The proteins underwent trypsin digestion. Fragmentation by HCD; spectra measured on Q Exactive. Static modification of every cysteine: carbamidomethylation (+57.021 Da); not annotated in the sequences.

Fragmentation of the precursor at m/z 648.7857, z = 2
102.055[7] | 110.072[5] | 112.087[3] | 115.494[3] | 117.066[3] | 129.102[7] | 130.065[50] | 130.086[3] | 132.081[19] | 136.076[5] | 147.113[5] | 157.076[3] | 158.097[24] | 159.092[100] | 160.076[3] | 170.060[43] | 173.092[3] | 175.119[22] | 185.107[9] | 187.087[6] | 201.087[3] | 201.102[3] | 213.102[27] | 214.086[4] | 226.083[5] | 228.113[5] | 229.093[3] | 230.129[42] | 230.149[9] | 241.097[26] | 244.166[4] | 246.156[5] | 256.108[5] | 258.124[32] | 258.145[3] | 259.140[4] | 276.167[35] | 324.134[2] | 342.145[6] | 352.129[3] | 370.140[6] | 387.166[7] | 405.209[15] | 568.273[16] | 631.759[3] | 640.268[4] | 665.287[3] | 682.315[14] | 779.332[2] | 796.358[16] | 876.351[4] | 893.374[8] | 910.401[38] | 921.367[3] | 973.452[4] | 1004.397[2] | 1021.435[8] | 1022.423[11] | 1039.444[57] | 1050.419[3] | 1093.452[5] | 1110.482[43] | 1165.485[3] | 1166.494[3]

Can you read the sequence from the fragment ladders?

Since the precursor at m/z 648.7857 has charge 2+, its neutral mass is 1295.557 Da.

y series, read from the C-terminus, starting from water plus a proton (19.018):
y1 175.119: +156.101 = R
y2 276.167: +101.048 = T
y3 405.209: +129.042 = E
y4 568.273: +163.064 = Y
y5 682.315: +114.042 = N
y6 796.358: +114.043 = N
y7 910.401: +114.043 = N
y8 1039.444: +129.043 = E
y9 1110.482: +71.038 = A
From the last y ion up to MH+: 186.08 = W

b series, N-terminal residue first, counted from a proton (1.007):
b2 258.124: +257.117 = tentatively A + W, or E + Q, order unknown
b3 387.166: +129.042 = E

Spectrum assigned to WAENNNYETR (calc. 1295.553 Da).

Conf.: 99%
What each peak is: 159.09 [immonium W] | 1039.44 [y8] | 1110.48 [y9] | 230.13 [a2] | 910.40 [y7] | 276.17 [y2] | 258.12 [b2] | 175.12 [y1] | 796.36 [y6] | 568.27 [y4] | 405.21 [y3] | 682.32 [y5] | 1022.42 [y8-NH3] | 893.37 [y7-NH3] | 1021.44 [y8-H2O] | 387.17 [b3] | 102.06 [immonium E] | 1093.45 [y9-NH3] | 136.08 [immonium Y] | 640.27 [parent-NH3(2+)] | 259.14 [y2-NH3] | 201.09 [int(AE)] | 229.09 [int(NN)] | 173.09 [int(AE-CO)] | 112.09 [immonium R-NH3] | 665.29 [y5-NH3] | 779.33 [y6-NH3]